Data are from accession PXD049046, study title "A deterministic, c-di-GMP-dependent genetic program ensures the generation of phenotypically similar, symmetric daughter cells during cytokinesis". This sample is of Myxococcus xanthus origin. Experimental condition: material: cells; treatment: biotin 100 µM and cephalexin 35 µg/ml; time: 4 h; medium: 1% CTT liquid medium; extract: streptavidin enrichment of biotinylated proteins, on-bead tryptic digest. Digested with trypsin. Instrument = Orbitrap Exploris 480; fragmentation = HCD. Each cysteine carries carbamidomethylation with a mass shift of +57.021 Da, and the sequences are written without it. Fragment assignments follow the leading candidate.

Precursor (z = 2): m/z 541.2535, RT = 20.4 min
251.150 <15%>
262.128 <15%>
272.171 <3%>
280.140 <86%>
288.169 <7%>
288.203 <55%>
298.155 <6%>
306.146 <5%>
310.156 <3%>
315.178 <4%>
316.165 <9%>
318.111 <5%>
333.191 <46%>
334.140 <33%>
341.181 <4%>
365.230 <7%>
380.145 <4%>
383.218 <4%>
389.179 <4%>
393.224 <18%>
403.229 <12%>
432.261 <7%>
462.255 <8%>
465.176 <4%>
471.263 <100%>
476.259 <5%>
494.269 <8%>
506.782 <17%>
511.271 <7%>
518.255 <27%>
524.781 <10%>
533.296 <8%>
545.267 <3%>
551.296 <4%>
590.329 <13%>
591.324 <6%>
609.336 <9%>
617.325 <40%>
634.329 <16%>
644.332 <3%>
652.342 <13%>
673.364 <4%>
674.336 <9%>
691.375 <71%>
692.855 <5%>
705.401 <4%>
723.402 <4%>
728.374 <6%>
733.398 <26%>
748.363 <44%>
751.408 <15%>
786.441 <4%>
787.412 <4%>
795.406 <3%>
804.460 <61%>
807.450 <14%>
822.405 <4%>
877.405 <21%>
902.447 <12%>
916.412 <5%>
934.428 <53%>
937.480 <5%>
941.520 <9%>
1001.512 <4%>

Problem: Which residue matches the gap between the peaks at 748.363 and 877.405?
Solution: Gap 129.042: glutamate (E), residue mass 129.043.

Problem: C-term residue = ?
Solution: R, that is, arginine.

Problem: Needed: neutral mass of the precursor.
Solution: 1080.492 Da, obtained as 2 × (m/z − 1.00728).

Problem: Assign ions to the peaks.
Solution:
  288.203 y2
  403.229 y3
  518.255 y4
  617.325 y5
  748.363 y6
  877.405 y7
  934.428 y8
  334.140 b3
  465.176 b4
  916.412 y8-H2O
  306.146 a3
  318.111 int(GEM)

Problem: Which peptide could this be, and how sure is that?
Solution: FGEMVDDLR, almost certain

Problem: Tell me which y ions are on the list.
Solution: y2, y3, y4, y5, y6, y7 and y8.

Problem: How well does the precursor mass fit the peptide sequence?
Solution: +1.3 ppm, based on a calculated m/z of 541.2528.